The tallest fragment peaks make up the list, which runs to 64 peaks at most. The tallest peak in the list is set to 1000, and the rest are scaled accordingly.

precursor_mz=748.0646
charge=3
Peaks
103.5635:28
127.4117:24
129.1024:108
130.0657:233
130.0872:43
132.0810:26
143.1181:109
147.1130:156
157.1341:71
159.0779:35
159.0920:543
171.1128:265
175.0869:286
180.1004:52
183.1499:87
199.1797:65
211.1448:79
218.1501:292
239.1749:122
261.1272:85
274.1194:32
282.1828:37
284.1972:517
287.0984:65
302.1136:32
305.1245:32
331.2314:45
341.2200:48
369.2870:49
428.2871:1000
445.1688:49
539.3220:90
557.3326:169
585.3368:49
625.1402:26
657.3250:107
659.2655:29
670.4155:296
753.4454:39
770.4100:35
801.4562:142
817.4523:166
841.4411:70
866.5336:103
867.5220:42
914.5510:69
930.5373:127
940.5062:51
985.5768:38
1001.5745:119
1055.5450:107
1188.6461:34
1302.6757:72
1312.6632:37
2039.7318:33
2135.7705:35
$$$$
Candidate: VAILGGGDSAVDWALM[Oxidation]LEPIAK (very strong, 99%)
Modified residues: oxidation on M16
Calculated monoisotopic mass: 2241.1715 Da
Share of listed intensity explained: 75%
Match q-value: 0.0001
Precursor neutral mass: 2241.172 Da
Fragment annotation: y1 147.1130 | y2 218.1501 | y3 331.2314 | y4 428.2871 | y5 557.3326 | y6 670.4155 | y7 817.4523 | y8 930.5373 | y9 1001.5745 | y11 1302.6757 | b2 171.1128 | b3 284.1972 | b9 770.4100 | b10 841.4411 | b11 940.5062 | b12 1055.5450 | b14 1312.6632 | y1-H2O 129.1024 | y1-NH3 130.0872 | y5-H2O 539.3220 | y8-CH4SO 866.5336 | a2 143.1181 | internal SA 159.0779 | internal PI-CO 183.1499 | internal PI 211.1448 | internal LM[Oxidation] 261.1272 | internal DW-CO 274.1194 | internal PIA 282.1828 | internal GGGD 287.0984 | internal DW 302.1136 | internal ILGG 341.2200 | Imm-W 159.0920

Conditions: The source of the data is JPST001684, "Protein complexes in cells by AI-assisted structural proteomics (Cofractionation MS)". Sample organism: Bacillus subtilis subsp. subtilis str. 168. The sample: strain: 168. The digesting enzyme was trypsin. Measured on Q Exactive.